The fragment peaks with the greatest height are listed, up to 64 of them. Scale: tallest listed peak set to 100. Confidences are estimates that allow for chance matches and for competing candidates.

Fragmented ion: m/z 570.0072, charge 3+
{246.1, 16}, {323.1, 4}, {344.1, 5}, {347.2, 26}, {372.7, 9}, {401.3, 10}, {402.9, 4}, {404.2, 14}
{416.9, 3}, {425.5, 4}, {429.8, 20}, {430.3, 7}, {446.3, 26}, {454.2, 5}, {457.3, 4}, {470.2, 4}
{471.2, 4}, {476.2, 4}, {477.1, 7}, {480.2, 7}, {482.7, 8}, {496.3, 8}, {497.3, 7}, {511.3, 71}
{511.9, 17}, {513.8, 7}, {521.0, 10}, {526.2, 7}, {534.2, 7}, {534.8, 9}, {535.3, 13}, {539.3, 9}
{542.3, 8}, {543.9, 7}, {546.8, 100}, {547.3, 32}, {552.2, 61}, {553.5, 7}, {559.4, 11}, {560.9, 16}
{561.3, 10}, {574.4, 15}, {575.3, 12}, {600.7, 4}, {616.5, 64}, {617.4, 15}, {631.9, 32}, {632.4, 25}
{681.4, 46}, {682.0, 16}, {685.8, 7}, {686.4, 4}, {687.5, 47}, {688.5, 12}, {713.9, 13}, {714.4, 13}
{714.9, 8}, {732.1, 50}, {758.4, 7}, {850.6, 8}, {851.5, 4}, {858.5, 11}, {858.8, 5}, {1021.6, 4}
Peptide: (+304.21)-AVVIGGGYAGLVTAR, 99%
Mods: a TMTpro tag on the N-terminus; Monoisotopic mass: 1707.0004 Da; Share of listed intensity explained: 57%; Backbone bonds with an ion: 9 of 14; Protein match: FAD-binding domain-containing protein (KY5_0682c, A0A291Q1T5); Taxon: Streptomyces formicae; Residues the ladder does not order: A1-V3, I4-G5, Y8-A9, A14-R15
Explained peaks:
- 546.8: b9++
- 511.3: y11++ or b8++
- 616.5: y6
- 732.1: b13++
- 687.5: b4 or y7
- 681.4: b12++
- 631.9: b11++
- 347.2: y3
- 446.3: y4
- 429.8: b7++
- 246.1: y2
- 574.4: b3
- 858.5: b7
- 559.4: y5
- 401.3: b6++
- 482.7: y10++
- 850.6: y8
- 758.4: b14-H2O++
- 454.2: y9++
- 457.3: b2-H2O
- 851.5: y8 13C

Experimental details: Sample: Streptomyces formicae. Sample conditions: material: whole-cell biomass; medium: SFM agar; time: 5 days growth. The enzyme used for digestion was trypsin. Spectra from Orbitrap Eclipse, fragmentation method CID. Fragment m/z values are accurate only to about 0.5.